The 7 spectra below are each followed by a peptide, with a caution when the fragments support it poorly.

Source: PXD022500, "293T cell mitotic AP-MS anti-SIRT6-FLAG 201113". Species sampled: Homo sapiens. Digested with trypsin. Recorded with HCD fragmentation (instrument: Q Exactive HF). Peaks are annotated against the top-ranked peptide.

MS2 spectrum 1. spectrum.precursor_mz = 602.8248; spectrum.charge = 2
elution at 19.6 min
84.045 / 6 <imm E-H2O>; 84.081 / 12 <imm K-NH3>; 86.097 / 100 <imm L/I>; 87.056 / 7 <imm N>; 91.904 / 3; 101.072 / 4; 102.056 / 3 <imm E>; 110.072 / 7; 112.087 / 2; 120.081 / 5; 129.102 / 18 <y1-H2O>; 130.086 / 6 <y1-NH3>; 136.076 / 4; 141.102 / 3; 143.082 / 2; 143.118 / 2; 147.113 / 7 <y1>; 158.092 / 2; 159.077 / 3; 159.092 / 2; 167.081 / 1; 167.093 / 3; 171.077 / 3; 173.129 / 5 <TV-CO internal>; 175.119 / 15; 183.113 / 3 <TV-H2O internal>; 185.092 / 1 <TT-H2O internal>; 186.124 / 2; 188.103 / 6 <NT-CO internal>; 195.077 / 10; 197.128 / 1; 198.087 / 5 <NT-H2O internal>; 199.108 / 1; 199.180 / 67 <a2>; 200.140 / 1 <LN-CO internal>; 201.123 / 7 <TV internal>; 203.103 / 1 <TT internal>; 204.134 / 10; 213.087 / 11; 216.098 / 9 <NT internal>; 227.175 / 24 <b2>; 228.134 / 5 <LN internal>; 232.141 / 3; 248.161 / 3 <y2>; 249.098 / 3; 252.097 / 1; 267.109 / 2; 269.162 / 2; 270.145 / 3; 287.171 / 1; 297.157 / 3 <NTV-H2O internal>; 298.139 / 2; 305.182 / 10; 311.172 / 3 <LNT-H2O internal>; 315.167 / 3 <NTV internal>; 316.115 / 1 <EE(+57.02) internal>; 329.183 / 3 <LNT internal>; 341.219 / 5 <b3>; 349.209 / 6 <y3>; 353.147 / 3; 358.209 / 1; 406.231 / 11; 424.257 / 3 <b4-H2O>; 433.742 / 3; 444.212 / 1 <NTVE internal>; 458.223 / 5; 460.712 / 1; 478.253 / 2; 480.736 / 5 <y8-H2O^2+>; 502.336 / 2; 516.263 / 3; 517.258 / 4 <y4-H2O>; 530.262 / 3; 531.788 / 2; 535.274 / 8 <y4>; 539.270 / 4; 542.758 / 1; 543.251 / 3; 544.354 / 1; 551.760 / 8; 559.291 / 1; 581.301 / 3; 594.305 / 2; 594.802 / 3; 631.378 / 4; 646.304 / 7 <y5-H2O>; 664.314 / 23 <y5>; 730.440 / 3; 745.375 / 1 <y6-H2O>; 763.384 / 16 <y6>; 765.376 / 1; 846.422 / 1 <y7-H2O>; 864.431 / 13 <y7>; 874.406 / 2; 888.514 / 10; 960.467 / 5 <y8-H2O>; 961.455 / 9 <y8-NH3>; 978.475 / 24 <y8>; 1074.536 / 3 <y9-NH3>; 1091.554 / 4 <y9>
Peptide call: LLNTVEE(+57.02)TTK
ID confidence: 0.50
Other candidates: LLNTVE(+57.02)ETTK, 0.05; another sequence or form, 0.45
Positional isomers that this scan does not fully resolve.

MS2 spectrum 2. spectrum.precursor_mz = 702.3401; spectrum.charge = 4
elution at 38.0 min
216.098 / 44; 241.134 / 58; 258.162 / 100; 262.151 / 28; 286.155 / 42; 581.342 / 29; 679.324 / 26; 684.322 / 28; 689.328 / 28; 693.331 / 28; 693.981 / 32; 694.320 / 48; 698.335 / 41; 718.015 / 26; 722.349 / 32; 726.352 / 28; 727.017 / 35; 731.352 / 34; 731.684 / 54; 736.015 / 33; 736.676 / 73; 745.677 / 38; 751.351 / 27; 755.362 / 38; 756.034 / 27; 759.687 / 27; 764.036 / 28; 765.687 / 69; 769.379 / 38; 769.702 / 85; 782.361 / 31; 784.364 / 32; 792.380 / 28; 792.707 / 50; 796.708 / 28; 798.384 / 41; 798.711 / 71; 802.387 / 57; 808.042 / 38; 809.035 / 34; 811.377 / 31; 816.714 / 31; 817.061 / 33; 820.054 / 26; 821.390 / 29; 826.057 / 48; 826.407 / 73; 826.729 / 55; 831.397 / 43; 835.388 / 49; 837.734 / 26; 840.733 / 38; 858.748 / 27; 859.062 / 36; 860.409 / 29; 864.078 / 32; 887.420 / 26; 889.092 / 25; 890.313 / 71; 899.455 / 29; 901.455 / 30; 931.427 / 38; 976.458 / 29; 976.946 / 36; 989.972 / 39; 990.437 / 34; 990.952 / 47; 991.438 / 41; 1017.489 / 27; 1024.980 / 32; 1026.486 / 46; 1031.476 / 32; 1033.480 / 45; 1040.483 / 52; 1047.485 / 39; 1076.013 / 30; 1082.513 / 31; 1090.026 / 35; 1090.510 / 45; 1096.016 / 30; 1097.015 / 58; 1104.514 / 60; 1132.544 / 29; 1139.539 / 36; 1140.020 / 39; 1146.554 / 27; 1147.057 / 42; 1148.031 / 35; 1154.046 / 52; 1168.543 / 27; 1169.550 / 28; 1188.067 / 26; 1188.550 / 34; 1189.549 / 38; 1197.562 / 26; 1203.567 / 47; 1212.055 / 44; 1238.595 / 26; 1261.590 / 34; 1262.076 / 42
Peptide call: unassigned

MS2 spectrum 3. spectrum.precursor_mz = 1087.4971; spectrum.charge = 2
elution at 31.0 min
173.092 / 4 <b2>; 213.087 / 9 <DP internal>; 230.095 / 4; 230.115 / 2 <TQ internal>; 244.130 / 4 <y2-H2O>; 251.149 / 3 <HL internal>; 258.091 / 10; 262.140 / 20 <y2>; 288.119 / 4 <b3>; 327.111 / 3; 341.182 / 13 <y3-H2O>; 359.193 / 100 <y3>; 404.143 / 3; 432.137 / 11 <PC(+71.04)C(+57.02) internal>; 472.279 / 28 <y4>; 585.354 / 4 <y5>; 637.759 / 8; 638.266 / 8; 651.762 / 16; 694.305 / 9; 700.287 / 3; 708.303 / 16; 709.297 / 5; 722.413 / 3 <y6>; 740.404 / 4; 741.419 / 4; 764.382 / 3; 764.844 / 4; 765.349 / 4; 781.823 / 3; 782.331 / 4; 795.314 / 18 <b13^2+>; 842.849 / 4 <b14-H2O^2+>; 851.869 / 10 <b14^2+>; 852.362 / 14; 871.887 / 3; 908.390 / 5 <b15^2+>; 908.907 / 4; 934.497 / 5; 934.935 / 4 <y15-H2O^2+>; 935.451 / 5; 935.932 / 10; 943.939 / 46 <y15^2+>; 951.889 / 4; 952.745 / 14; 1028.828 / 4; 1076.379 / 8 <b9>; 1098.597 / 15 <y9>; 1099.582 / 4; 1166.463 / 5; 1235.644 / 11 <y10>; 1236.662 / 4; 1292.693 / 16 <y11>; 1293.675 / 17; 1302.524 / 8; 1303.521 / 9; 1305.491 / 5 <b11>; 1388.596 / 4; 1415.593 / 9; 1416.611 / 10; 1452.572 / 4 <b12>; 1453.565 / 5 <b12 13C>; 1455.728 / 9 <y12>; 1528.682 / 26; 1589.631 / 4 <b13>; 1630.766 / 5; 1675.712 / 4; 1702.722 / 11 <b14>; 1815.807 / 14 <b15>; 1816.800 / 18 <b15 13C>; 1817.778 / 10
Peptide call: TADPC(+71.04)C(+57.02)YGHTQFHLLPDK
ID confidence: 0.70
Other candidates: another sequence or form, 0.30

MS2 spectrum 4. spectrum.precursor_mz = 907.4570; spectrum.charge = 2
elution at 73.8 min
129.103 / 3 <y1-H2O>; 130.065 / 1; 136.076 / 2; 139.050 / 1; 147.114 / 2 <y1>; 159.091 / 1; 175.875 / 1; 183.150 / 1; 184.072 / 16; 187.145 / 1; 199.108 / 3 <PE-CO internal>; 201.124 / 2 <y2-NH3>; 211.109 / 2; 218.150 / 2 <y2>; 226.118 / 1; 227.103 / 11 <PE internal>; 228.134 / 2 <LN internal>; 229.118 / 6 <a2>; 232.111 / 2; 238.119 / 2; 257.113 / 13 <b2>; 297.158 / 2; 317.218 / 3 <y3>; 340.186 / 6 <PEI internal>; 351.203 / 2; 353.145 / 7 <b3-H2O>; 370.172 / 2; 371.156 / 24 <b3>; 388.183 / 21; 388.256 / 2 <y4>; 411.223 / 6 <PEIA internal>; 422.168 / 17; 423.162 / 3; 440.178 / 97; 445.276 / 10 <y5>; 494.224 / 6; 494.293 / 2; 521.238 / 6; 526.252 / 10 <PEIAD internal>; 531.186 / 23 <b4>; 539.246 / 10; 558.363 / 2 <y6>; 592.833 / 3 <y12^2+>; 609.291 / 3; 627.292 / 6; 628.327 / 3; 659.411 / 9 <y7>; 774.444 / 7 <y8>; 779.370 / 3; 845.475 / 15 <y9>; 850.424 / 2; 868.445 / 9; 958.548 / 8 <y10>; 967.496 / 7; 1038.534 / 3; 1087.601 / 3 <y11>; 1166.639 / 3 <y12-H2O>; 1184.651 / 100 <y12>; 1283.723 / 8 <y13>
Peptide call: (+27.99)-DLNC(+57.02)VPEIADTLGAVAK
ID confidence: 0.85
Other candidates: another sequence or form, 0.15

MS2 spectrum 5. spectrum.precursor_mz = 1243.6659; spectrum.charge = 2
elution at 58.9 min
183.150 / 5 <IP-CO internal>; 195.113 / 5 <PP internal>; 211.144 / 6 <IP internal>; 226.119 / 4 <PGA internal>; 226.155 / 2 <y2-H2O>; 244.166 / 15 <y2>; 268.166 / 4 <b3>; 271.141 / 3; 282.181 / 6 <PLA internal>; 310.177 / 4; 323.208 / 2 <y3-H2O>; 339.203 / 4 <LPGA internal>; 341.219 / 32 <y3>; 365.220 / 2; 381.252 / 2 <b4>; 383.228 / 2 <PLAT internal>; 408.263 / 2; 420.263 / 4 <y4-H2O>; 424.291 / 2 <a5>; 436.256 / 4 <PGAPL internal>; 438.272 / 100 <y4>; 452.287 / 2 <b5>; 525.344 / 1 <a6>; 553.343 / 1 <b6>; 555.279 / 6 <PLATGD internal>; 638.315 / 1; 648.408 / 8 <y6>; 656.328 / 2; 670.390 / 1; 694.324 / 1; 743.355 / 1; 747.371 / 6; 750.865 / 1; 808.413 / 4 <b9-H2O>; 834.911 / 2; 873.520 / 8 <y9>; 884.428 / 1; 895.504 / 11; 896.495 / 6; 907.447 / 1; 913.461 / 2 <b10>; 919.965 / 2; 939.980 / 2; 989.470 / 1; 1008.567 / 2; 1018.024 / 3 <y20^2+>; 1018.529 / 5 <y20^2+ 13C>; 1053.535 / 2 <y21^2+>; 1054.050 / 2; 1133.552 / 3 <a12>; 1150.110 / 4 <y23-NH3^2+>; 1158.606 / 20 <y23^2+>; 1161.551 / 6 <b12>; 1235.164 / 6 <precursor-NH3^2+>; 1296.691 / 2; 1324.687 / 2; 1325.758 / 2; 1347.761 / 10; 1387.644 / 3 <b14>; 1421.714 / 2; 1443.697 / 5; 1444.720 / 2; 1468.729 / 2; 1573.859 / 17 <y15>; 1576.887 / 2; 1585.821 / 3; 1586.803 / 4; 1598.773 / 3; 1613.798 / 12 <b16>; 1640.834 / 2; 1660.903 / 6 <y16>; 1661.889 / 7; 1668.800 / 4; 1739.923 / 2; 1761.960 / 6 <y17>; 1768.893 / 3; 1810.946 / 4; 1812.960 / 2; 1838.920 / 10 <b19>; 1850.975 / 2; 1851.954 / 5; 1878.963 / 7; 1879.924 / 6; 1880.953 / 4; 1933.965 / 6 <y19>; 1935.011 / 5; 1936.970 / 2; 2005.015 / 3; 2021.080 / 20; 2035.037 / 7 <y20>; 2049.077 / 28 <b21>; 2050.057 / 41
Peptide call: GIPLATGDTSPEPELLPGAPLPPPK and a sodium ion in place of a proton (+21.982 Da), position not fixed by the fragments
ID confidence: 0.90

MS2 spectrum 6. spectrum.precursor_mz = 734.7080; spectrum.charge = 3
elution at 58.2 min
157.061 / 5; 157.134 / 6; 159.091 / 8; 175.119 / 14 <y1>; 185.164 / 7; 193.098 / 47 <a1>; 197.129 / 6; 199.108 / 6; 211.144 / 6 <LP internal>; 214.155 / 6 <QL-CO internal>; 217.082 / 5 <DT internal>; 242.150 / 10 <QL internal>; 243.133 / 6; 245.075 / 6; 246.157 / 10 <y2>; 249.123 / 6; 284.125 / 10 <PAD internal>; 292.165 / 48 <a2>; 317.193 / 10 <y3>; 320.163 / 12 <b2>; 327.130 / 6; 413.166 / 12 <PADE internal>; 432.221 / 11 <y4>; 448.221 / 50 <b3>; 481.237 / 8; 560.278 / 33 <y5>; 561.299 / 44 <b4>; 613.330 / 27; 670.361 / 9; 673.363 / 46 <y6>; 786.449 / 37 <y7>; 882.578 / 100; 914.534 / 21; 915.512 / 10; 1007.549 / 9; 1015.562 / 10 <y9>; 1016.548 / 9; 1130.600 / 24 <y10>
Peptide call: (+57.02)-YVQLPADEVDTQLLQDAAR
ID confidence: 0.75
Other candidates: another sequence or form, 0.25

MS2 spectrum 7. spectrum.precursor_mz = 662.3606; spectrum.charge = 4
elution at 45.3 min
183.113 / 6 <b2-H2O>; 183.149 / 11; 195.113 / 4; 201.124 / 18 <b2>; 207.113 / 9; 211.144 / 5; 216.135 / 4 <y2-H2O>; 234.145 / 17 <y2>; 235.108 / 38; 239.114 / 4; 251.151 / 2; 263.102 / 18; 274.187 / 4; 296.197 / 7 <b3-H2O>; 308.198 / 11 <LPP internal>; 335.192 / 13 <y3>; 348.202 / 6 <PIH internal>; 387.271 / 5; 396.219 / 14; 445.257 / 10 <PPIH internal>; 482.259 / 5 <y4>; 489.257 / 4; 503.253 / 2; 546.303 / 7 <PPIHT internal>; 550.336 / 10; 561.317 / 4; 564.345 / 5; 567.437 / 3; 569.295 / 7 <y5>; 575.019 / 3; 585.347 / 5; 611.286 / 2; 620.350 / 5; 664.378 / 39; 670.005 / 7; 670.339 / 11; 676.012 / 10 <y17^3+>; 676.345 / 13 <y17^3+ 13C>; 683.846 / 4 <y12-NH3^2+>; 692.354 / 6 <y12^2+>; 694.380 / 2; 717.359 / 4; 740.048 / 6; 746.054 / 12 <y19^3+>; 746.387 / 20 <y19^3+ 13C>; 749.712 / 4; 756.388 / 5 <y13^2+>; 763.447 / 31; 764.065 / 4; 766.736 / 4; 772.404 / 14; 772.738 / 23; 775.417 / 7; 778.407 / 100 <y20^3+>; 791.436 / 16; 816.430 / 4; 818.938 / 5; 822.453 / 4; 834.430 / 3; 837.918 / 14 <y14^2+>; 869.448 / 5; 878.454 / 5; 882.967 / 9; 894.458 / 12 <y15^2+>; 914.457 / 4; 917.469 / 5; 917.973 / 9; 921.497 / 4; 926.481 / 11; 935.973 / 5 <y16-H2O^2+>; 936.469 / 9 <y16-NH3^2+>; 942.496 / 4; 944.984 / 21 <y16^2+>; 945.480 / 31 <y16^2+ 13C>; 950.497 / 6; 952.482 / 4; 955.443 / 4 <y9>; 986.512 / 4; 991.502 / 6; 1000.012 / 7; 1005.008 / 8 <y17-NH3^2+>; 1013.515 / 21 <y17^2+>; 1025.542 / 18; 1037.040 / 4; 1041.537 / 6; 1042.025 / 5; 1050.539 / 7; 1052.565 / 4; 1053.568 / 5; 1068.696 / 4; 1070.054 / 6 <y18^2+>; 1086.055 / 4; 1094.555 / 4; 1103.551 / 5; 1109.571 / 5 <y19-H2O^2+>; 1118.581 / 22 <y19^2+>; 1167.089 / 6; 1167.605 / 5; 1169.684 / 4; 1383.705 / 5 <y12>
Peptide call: LSLPPIHTLYQPR(+28.03)FGNSQSFTSK
ID confidence: 0.85
Other candidates: another sequence or form, 0.15